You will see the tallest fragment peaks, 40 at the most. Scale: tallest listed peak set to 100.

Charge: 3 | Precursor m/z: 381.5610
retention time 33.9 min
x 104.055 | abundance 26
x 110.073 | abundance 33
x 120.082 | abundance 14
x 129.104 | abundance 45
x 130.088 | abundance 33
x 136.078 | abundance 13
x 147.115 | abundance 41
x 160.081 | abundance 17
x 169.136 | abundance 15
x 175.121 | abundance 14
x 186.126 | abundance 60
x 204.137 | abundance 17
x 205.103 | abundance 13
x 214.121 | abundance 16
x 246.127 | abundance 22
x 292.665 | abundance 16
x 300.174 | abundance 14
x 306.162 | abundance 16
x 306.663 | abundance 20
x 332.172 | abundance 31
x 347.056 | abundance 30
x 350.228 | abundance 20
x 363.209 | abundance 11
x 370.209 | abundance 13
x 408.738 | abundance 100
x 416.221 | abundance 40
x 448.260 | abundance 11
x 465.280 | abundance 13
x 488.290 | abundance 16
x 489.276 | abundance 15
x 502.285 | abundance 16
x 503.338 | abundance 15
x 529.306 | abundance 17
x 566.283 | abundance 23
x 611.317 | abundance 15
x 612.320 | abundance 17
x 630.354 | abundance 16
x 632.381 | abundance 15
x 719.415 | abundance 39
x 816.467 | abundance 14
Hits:
#1 NVLPSESLKR	confident
Modifications: none; Backbone bonds with an ion: 6 of 9; From protein: Cof-type HAD-IIB family hydrolase (RAK27_00680, A0AAW9JXT6); Protein positions: 81-90; Organism: Carnobacterium maltaromaticum
Fragment annotation:
175.121	y1
186.126	a2
214.121	b2
408.738	y7^2
465.280	y8^2
503.338	y4
632.381	y5
719.415	y6
816.467	y7

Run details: Conditions of this sample: material: bacterial cells; medium: meat simulation medium; time: exponential growth phase. Protein cleavage by trypsin. Instrument: Q Exactive HF-X, HCD.